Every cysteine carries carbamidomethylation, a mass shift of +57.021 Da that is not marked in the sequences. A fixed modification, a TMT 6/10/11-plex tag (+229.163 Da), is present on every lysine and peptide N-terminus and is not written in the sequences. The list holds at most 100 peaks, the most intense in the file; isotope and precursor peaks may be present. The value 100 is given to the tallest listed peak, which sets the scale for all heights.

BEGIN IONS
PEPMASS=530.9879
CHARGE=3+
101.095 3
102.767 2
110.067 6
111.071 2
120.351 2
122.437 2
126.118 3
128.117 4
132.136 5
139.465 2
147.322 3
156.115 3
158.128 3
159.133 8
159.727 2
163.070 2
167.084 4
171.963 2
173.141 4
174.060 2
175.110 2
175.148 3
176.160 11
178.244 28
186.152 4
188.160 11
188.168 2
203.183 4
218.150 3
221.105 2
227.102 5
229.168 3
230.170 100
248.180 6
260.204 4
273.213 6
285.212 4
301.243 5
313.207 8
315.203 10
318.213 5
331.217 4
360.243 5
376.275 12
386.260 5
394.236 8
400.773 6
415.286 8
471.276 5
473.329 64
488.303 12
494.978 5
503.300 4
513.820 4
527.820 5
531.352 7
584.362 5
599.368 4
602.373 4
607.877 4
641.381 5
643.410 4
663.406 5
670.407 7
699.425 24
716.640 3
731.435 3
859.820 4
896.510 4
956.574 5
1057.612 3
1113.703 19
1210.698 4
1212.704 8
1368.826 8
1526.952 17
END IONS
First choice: M[Oxidation]TGKPEPK
Confidence: 99%
Elemental formula: C62[13C]12H126N13[15N]3O19S
Intensity explained: 43%
Bond coverage: 6 of 7
From protein: 5'-nucleotidase domain-containing protein 1 (NT5DC1, Q5TFE4)
Residues: 300-307
Protein's organism: Homo sapiens
Observed mass: 1589.942 Da
Order not fixed by the main ion series: G3-K4
Explained peaks: y1 (376.275), y2 (473.329), y3 (602.373), y4 (699.425), y6 (1113.703), y7^2 (607.877), y3-H2O (584.362), y7-NH3^2 (599.368), b3-CH4SO (471.276), internal GKPE (641.381), intact tag (230.170), reporter (126.118)

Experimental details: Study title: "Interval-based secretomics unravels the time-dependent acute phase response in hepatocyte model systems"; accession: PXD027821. This sample is of Homo sapiens origin. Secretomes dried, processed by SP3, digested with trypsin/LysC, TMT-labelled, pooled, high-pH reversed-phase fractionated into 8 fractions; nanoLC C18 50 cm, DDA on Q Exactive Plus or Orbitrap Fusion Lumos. Recorded for this sample: material: secretome (cell culture supernatant). Protease: trypsin.